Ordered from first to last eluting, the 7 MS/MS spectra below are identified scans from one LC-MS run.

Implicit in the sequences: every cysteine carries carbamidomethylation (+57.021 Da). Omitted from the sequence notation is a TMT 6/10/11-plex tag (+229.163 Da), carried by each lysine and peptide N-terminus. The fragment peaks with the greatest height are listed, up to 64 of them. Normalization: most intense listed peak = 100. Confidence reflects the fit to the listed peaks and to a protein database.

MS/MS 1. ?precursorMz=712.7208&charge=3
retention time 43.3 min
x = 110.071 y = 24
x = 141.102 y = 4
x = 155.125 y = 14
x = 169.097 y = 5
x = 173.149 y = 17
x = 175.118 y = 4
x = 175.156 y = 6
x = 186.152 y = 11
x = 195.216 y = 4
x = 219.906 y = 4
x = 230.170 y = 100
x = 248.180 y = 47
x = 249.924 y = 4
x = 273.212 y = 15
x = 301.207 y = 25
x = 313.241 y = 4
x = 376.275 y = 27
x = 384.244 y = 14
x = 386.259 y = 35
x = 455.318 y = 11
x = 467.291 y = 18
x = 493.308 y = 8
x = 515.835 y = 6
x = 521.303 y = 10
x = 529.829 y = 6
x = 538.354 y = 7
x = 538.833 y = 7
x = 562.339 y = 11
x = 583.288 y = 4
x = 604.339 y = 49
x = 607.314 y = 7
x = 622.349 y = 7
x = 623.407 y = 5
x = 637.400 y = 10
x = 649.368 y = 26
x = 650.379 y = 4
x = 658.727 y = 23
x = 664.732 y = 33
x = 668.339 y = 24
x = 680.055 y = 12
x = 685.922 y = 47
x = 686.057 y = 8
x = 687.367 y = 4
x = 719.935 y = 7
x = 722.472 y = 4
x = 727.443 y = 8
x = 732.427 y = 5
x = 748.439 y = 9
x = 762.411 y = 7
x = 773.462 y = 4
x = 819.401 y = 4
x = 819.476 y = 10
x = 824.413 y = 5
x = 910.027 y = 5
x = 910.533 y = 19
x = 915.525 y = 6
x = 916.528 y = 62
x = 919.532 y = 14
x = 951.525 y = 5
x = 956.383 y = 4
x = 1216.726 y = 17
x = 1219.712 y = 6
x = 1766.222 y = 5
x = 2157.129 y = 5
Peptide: AM(+15.99)HT(+79.97)PKPAVSGEK
Chance of being right: 0.99
Mods: oxidation on M2 and phosphorylation on T4
Calculated mass: 2135.1419 Da
Ion assignments:
- tag ion, 230.170
- y7, 916.528
- y9^2+, 685.922
- y1, 376.275
- y4, 649.368
- b1, 301.207
- H immonium, 110.071
- b4-H3PO4, 668.339
- a1, 273.212
- b2-CH4SO, 384.244
- parent-H3PO4^3+, 680.055
- y3, 562.339
- b3-CH4SO, 521.303
- y6, 819.476
- y8^2+, 637.400
- y5, 748.439
- y10-H3PO4^2+, 727.443
- internal-PKPA, 623.407
- internal-PKPAV, 722.472

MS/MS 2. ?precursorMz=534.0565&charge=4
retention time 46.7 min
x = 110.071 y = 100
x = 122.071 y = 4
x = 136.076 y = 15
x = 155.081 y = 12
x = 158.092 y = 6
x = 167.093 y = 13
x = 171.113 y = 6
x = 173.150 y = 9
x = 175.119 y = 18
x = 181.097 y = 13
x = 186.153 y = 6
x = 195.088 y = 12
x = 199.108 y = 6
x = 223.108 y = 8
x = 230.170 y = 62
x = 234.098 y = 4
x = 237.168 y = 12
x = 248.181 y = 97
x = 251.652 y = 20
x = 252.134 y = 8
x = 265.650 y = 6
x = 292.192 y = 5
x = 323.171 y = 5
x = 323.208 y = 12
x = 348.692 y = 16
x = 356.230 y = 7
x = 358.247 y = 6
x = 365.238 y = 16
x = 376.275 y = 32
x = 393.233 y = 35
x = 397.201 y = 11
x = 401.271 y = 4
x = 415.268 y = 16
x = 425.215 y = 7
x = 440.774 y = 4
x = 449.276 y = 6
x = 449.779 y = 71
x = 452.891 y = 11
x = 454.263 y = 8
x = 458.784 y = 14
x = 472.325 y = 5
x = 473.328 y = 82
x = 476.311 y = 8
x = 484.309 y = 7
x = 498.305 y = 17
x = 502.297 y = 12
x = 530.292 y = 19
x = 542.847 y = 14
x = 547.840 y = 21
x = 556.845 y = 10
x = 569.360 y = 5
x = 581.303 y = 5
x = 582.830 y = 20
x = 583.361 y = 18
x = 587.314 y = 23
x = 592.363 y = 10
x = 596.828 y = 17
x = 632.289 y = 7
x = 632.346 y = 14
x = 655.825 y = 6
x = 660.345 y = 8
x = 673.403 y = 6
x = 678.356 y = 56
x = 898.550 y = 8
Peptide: KQNS(+79.97)PVAPTAQPK
Chance of being right: 0.99
Mods: phosphorylation on S4
Calculated mass: 2132.1963 Da
Ion assignments:
- y2, 473.328
- b4-H3PO4^2+, 449.779
- tag ion, 230.170
- y1, 376.275
- b6-H3PO4^2+, 547.840
- b7-H3PO4^2+, 583.361
- b5-H3PO4^2+, 498.305
- b6^2+, 596.828
- b3^2+, 415.268
- b7^2+, 632.346
- y2^2+, 237.168
- b4-H3PO4, 898.550
- b2^2+, 358.247

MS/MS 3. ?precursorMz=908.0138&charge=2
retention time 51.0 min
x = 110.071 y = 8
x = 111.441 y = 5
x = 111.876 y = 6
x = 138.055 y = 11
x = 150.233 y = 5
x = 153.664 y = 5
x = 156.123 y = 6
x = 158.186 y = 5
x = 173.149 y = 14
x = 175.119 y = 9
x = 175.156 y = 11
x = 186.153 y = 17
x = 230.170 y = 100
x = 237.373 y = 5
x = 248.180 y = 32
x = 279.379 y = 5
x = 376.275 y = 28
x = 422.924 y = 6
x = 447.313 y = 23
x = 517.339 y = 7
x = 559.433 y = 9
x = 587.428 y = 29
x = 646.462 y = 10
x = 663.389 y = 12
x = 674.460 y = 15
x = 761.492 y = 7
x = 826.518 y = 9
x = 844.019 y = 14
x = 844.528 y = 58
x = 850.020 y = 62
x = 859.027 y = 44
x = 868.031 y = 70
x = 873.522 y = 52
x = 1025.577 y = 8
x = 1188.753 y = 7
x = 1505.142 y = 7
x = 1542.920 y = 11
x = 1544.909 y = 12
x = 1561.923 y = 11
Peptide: KSST(+79.97)PLSEAK
Chance of being right: 0.98
Mods: phosphorylation on T4
Calculated mass: 1814.0159 Da
Ion assignments:
- tag ion, 230.170
- b4-H3PO4, 844.528
- y6, 873.522
- parent-H3PO4^2+, 859.027
- b1, 587.428
- y1, 376.275
- y2, 447.313
- b2, 674.460
- y4, 663.389
- a2, 646.462
- a1, 559.433
- b3, 761.492

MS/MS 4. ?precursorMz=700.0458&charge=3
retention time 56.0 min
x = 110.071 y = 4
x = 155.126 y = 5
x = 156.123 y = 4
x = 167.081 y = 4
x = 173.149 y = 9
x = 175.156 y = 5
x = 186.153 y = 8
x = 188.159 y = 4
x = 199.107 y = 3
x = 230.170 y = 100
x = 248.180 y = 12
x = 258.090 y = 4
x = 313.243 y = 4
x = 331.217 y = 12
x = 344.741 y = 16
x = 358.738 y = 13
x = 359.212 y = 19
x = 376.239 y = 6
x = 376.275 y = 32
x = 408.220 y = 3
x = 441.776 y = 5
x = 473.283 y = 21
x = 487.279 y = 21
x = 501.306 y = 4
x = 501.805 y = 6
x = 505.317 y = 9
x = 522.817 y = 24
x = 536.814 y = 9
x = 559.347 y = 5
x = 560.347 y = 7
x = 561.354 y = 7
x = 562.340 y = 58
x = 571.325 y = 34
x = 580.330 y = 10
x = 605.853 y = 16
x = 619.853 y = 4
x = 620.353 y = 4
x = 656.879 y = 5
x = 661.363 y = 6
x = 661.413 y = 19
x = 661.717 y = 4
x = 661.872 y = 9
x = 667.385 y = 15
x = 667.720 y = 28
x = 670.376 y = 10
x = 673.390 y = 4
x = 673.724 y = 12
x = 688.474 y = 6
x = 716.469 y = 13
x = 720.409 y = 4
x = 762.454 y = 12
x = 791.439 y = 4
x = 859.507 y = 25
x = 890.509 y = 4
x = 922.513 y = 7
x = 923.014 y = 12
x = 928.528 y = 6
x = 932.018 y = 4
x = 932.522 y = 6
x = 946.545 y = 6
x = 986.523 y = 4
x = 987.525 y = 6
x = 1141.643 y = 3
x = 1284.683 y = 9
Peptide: EKPCVS(+79.97)PTVGEK
Chance of being right: 0.99
Mods: phosphorylation on S6
Calculated mass: 2097.1150 Da
Ion assignments:
- tag ion, 230.170
- y3, 562.340
- b6-H3PO4^2+, 571.325
- y1, 376.275
- parent-H3PO4^3+ M+1, 667.720
- y6, 859.507
- b4^2+, 487.279
- b1, 359.212
- y4, 661.413
- parent-H3PO4^3+, 667.385
- b2^2+, 358.738
- b2, 716.469
- y5, 762.454
- a1, 331.217
- b8-H3PO4^2+, 670.376
- y2, 505.317
- y10-H3PO4, 1284.683
- b5^2+, 536.814
- y7-H3PO4, 928.528
- a2, 688.474
- internal-PC, 258.090
- b7-H3PO4^2+ M+1, 620.353
- b7-H3PO4^2+, 619.853
- internal-PT, 199.107
- b6-H3PO4, 1141.643

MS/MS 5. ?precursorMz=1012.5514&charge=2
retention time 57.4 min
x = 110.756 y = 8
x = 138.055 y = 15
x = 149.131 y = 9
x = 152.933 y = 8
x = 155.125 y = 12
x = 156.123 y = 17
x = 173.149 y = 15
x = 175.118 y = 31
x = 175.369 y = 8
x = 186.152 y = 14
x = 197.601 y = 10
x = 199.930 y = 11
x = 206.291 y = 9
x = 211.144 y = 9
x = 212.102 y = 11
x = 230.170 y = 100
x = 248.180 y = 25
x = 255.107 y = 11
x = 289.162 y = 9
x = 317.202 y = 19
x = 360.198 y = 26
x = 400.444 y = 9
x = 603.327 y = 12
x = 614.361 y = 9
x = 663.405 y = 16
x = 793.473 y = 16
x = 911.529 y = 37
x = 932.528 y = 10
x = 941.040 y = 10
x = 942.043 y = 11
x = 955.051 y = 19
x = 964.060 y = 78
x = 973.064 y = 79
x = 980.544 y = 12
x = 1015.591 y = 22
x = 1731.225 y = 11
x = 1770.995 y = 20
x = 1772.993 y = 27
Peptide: SASNKS(+79.97)PLVLEANR
Chance of being right: 0.90
Mods: phosphorylation on S6
Calculated mass: 2023.0869 Da
Ion assignments:
- tag ion, 230.170
- y8, 911.529
- y1, 175.118
- y3, 360.198
- b6-H3PO4, 1015.591
- b1, 317.202
- y9-H3PO4, 980.544
- y2, 289.162

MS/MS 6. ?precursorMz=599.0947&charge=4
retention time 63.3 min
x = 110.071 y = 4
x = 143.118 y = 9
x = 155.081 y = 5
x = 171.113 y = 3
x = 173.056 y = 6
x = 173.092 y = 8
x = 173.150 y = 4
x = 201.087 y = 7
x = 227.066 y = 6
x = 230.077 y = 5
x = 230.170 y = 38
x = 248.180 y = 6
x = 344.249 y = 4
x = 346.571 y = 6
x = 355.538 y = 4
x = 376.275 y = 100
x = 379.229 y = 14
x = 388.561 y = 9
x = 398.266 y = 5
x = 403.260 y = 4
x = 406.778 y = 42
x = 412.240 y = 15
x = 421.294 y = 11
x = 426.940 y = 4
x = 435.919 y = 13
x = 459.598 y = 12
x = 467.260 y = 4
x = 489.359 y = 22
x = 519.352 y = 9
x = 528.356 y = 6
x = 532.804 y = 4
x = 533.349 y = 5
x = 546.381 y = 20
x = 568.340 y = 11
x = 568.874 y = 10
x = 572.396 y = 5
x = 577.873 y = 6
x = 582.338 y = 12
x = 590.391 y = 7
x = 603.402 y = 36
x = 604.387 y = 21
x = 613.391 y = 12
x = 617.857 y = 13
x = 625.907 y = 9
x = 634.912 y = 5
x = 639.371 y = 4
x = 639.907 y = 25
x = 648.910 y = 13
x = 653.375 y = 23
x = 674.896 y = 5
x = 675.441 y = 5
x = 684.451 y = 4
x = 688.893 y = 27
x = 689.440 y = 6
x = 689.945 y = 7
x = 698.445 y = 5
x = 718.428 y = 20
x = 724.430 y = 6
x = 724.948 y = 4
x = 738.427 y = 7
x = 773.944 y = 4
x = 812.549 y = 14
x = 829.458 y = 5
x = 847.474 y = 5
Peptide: RKS(+79.97)PGVAAAVAEDGGLK
Chance of being right: 0.99
Mods: phosphorylation on S3
Calculated mass: 2392.3448 Da
Ion assignments:
- y1, 376.275
- b3-H3PO4^2+, 406.778
- tag ion, 230.170
- y4, 603.402
- b9^2+, 688.893
- b9-H3PO4^2+, 639.907
- b8^2+, 653.375
- y2, 489.359
- b8-H3PO4^2+, 604.387
- y3, 546.381
- y5, 718.428
- b7^3+, 412.240
- b3-H3PO4, 812.549
- b7^2+, 617.857
- b8^3+, 435.919
- b6^2+, 582.338
- b9^3+, 459.598
- internal-VA-CO, 143.118
- b6^3+, 388.561
- internal-AE-CO, 173.092
- internal-AE, 201.087
- b10^2+, 738.427
- b10-H3PO4^2+ M+1, 689.945
- b10-H3PO4^2+, 689.440
- internal-DG, 173.056
- internal-PG, 155.081
- b6-H3PO4^2+, 533.349
- y6, 847.474
- internal-DGG, 230.077
- y6-H2O, 829.458
- b5^3+, 355.538
- b5^2+, 532.804
- internal-PGVAAA, 467.260
- b11^2+, 773.944
- internal-VA, 171.113

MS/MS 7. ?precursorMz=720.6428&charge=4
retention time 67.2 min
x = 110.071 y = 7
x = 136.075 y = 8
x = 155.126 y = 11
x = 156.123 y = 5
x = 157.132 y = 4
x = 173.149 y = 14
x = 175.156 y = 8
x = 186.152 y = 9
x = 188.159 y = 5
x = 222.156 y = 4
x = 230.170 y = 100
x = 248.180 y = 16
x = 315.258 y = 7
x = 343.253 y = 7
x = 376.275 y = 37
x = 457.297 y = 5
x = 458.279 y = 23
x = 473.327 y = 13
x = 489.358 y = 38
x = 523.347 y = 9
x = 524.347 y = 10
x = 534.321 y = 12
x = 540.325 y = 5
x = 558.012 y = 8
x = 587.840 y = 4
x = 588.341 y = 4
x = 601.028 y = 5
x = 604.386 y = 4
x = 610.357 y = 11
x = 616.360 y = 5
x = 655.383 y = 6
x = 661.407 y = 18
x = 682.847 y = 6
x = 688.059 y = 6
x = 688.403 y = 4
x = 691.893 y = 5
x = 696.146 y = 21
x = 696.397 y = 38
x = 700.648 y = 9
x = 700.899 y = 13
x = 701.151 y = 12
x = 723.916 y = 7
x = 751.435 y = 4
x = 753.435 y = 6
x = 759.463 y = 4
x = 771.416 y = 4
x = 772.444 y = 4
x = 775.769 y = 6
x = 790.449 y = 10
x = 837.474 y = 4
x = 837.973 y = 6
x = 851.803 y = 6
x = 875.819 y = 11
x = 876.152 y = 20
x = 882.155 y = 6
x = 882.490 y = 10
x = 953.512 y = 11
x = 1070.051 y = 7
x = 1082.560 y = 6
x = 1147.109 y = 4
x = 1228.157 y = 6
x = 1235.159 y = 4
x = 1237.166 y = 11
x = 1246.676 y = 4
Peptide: LDTKEEKS(+79.97)VEYEGDLK
Chance of being right: 0.85
Competing matches: LDT(+79.97)KEEKSVEYEGDLK (0.10)
Localization is not certain.
Mods: phosphorylation on S8
Calculated mass: 2878.5388 Da
Ion assignments, assuming the first:
- tag ion, 230.170
- y2, 489.358
- parent-H3PO4^4+ M+1, 696.397
- y1, 376.275
- b2, 458.279
- parent-H3PO4^4+, 696.146
- y4, 661.407
- y6, 953.512
- y5, 790.449
- Y immonium, 136.075
- b1, 343.253
- a1, 315.258
- y7, 1082.560
- y5-H2O, 772.444
- b6^2+ M+1, 588.341
- y3, 604.386
- b14-H3PO4^2+, 1147.109
- b6^2+, 587.840

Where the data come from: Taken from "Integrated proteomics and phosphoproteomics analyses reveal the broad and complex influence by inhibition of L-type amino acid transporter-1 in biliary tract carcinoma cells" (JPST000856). The sample was sourced from Homo sapiens. Four biliary tract cancer cell lines were treated with the LAT1-specific inhibitor JPH203 to examine changes in protein expression and phosphorylation signalling. Treated and control samples of each cell line were labelled with tandem mass tags and analysed as whole proteome and as IMAC-enriched phosphoproteome, each labelled set split into several fractions. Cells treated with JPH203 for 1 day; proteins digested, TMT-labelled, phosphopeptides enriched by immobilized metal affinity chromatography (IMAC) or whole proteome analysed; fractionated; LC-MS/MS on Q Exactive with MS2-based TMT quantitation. Experimental condition: strain: HuCCT1; material: biliary tract cancer cells; extract: IMAC phosphopeptide enrichment. The proteins had been digested by trypsin. The instrument in this experiment was Q Exactive.